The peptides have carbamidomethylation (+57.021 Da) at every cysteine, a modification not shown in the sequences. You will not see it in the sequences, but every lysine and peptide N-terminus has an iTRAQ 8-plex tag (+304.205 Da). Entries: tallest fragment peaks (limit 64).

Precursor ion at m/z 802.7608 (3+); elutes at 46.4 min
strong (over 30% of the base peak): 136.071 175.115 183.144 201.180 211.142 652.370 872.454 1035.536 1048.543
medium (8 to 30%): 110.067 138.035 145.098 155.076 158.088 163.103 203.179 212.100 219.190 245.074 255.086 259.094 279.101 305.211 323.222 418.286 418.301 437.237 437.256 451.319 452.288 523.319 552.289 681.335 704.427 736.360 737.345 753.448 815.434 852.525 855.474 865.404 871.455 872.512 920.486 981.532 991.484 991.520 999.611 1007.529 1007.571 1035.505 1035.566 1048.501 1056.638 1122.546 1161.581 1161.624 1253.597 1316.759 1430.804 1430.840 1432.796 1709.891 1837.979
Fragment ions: 437.256 y3, 552.289 y4, 681.335 y5, 991.484 y8, 1048.501 y9, 1161.581 y10, 452.288 b1, 523.319 b2, 652.370 b3, 815.434 b4, 872.454 b5, 1035.505 b6
Candidate: FAEYGYPIIGPNVEDYVR - high
Modified residues: only the fixed ones
Calculated mass: 2405.2210 Da
Error: +16.4 ppm
Matched intensity: 25%
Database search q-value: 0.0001
Order not shown by the fragments: P7-I8, P11-V13, Y16-R18

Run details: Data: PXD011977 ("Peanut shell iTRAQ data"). The sample is from Arachis hypogaea. Sample details: run type: fraction series; material: shell; extract: high-pH reversed-phase peptide fraction; itraq channels: mixed treatment conditions. Proteolysis was carried out with trypsin. Mass spectrometer used: TripleTOF 5600.